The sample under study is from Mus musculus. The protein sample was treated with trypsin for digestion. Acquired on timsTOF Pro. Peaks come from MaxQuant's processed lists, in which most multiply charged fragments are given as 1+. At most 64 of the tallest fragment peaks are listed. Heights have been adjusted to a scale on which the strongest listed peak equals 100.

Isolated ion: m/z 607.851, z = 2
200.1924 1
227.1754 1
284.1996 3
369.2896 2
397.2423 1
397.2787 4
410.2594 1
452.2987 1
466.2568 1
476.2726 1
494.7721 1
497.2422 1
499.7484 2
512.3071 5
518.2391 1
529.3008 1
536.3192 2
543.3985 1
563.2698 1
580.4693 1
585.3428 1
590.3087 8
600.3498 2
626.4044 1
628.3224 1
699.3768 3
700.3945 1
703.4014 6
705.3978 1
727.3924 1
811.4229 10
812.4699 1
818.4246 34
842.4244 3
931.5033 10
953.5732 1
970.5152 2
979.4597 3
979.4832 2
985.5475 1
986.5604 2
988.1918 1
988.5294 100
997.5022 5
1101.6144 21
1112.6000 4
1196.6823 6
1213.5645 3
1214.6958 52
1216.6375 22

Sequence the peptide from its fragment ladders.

Precursor: m/z 607.851; charge: 2+; neutral mass: 1213.687 Da.

For the y series, read from the C-terminus and start from water plus a proton (19.018):
y? 476.2726: +457.2548 = a gap, left open
y? 590.3087: +114.0361 = N
y? 703.4014: +113.0927 = L/I
y? 818.4246: +115.0232 = D
y? 931.5033: +113.0787 = L/I
y? 988.5294: +57.0261 = G
y? 1101.6144: +113.0850 = L/I
End of the y ladder to MH+: 113.08 = L/I

b ladder from the N-terminus, baseline proton = 1.007:
b2 227.1754: +226.1681 = a gap consistent with L/I + L/I
b3 284.1996: +57.0242 = G
b4 397.2787: +113.0791 = L/I
b5 512.3071: +115.0284 = D
b? 953.5732: +441.2661 = a gap, left open
Subtracting water and the last b ion from MH+: 243.11 = a mass that would fit D + K, or G + W

From b 953.5732, y 476.2726 and the neutral mass: 214.14 = a mass that would fit L/I + T

Combined: LLGLDLN<gap 214.14><gap 243.11>. These steps give only the mass of each gap. I and L are not distinguished.

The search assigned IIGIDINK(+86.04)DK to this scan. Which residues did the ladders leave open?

214.14: K(+86.04), 214.132 by calculation
243.11: DK, 243.122 by calculation
The whole peptide comes to 1213.692 Da, against 1213.687 measured.

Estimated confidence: fairly confident, 85%
Peak identities: 227.1754 b2 | 284.1996 b3 | 397.2787 b4 | 466.2568 y7^2 | 476.2726 y3 | 494.7721 y8^2 | 512.3071 b5 | 590.3087 y4 | 703.4014 y5 | 818.4246 y6 | 931.5033 y7 | 953.5732 b8 | 970.5152 y8-H2O | 988.5294 y8 | 1101.6144 y9 | 1214.6958 precursor